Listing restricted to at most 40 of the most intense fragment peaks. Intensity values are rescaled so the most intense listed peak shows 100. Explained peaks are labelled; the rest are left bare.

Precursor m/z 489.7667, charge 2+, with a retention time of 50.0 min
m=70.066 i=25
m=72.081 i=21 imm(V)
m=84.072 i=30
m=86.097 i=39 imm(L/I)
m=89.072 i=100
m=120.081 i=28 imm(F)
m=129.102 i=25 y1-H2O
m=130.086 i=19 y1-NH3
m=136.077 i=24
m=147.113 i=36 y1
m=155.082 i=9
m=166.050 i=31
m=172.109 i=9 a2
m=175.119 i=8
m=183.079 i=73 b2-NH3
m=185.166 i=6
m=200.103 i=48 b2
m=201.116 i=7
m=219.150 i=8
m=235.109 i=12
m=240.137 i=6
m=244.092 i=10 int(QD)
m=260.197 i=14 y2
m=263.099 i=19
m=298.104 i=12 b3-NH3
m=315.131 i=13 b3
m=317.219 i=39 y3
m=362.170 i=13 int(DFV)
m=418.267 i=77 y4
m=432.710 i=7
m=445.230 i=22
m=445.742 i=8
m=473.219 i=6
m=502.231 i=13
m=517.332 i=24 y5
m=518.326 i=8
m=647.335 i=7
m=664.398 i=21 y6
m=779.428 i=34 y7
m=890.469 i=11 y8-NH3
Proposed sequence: AQDFVTGLK, highly likely, 90%; else AQDFVTGIK, less likely, 10%
The I/L forms fit the peaks equally well.
PTMs: none
Intensity explained: 61%
Protein: Oligopeptide-binding protein AliA (aliA, P35592)
Protein positions: 117-125
Residues whose order the peaks leave open: A1-Q2

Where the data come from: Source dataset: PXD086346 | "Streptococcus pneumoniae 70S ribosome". The sample was sourced from Streptococcus pneumoniae TIGR4. Sample conditions: strain: TIGR4; material: purified 70S ribosome; genotype: wild type; extract: in-gel trypsin digest, three gel slices. The proteins were cleaved with trypsin. Run on Q Exactive HF.